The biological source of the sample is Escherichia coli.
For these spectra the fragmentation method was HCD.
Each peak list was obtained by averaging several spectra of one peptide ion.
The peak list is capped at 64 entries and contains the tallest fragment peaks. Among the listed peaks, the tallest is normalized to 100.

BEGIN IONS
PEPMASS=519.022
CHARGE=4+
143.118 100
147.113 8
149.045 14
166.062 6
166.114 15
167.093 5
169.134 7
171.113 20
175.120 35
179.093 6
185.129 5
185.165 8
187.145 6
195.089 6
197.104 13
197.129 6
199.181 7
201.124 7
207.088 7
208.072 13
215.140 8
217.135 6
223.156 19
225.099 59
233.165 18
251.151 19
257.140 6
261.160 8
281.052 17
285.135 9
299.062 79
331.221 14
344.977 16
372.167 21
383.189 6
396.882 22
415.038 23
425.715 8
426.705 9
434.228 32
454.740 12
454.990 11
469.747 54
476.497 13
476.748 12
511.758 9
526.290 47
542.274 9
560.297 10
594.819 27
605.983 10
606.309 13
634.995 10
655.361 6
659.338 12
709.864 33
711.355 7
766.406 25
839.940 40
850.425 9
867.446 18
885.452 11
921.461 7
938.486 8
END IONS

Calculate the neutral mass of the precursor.
The calculation (m/z − 1.00728) × 4 returns 2072.059 Da.

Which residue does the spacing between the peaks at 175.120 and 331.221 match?
Gap: 156.101 | Match: arginine (R) | Residue mass: 156.101

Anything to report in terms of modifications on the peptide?
No, none to report.

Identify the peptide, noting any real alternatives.
GISHFITEHIAPFYERR (prob. 99%)

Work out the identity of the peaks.
143.12 a2
166.11 y2++
171.11 b2
175.12 y1
185.13 internal IA
187.15 internal IT-CO
197.10 internal SH-CO
197.13 internal IT-H2O
201.12 internal IS
207.09 internal SH-H2O
215.14 internal IT
223.16 internal HI-CO
225.10 internal SH
233.17 internal FI-CO
251.15 internal HI
257.14 internal HF-CO
261.16 internal FI
285.14 internal HF
331.22 y2
372.17 internal SHF
396.88 y9+++
425.72 y6-NH3++
434.23 y6++
454.74 y14++++
454.99 y14++++ 13C
469.75 y7++
476.50 y15++++
476.75 y15++++ 13C
511.76 b9++
526.29 y8++
542.27 b5
560.30 y13+++
594.82 y9++
605.98 y14+++
606.31 y14+++ 13C
635.00 y15+++
655.36 b6
659.34 y10++
709.86 y11++
766.41 y12++
839.94 y13++
850.43 y6-NH3
867.45 y6
885.45 b8
921.46 y7-NH3
938.49 y7